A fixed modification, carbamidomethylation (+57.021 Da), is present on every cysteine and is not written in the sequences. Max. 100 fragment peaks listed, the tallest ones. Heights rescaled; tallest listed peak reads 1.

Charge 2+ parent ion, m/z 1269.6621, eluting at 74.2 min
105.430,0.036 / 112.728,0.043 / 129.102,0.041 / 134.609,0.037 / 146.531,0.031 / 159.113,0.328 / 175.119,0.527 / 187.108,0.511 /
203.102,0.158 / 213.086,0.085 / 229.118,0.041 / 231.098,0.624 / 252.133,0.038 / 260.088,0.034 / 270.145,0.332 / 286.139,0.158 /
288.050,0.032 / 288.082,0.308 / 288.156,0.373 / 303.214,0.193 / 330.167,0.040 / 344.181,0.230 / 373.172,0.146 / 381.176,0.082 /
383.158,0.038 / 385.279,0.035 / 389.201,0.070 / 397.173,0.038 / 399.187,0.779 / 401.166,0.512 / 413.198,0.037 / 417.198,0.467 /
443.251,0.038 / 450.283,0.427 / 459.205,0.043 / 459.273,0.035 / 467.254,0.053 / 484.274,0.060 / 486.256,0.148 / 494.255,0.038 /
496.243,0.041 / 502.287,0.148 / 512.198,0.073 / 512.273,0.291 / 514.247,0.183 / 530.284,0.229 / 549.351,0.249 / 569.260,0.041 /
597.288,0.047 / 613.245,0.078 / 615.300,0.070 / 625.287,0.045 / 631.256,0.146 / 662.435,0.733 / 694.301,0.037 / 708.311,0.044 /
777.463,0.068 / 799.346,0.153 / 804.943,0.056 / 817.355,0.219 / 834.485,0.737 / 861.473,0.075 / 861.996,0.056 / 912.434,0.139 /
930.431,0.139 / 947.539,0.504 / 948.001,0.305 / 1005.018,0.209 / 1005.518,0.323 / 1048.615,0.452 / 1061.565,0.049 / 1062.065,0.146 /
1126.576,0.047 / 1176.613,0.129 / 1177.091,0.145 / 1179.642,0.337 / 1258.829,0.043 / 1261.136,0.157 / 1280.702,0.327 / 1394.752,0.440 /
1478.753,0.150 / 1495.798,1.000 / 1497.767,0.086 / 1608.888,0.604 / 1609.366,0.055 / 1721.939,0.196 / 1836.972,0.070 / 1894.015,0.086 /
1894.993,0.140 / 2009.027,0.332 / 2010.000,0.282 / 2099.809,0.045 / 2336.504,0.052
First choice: unassigned
Neutral mass: 2537.310 Da

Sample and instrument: The sample is from Homo sapiens. Recorded for this sample: run type: fraction series; material: kidney cortex biopsy, pooled; fraction: gel slice 23. The enzyme used for digestion was trypsin. Measurements were performed with Q Exactive HF as the instrument.